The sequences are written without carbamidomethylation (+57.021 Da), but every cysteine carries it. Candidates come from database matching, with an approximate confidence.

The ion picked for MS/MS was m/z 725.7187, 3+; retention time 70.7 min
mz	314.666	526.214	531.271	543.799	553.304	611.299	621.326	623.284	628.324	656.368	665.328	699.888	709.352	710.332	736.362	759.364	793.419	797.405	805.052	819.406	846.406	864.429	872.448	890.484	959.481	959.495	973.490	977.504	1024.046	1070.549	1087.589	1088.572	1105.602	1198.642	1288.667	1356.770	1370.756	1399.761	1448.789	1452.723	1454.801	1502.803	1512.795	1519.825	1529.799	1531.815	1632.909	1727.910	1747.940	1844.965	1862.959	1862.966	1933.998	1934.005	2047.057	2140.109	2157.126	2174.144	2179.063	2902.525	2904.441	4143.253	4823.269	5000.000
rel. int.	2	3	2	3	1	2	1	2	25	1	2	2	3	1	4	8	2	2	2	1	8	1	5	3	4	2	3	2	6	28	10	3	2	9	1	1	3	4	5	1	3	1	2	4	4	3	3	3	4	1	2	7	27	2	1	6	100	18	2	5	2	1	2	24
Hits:
* QLADDLAHLKPTLMPCVPR | very high
Mass error: +0.1 ppm; Intensity explained: 46%; Backbone bonds with an ion: 15 of 18; From protein: Long-chain-fatty-acid--CoA ligase (XAT740_LOCUS38921, A0A815SCQ1); Neutral mass: 2174.134 Da; Stretches of unproven order: C16-R19
Explained peaks:
y4+ 531.27
y5+ 628.32
y5++ 314.67
y6+ 759.36
y7+ 872.45
y8+ 973.49
y9+ 1070.55
y10+ 1198.64
y11++ 656.37
y12+ 1448.79
y13+ 1519.83
y14+ 1632.91
y15+ 1747.94
y16+ 1862.96
y17+ 1934.00
y18++ 1024.05
b8+ 864.43
b9+ 977.50
b10+ 1105.60
b10++ 553.30
y5-NH3+ 611.30
y13-NH3+ 1502.80
y16-H2O+ 1844.97
b5-NH3+ 526.21
b7-H2O+ 709.35
b7-NH3+ 710.33
b8-H2O+ 846.41
b9-H2O+ 959.50
b10-H2O+ 1087.59
b10-NH3+ 1088.57
b13-NH3+ 1399.76
b13-H2O++ 699.89

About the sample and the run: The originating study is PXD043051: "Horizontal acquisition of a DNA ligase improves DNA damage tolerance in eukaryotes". Sample: Adineta vaga. Conditions of this sample: material: whole animal soluble protein extract. The proteins had been digested by trypsin. Instrument used: timsTOF Pro.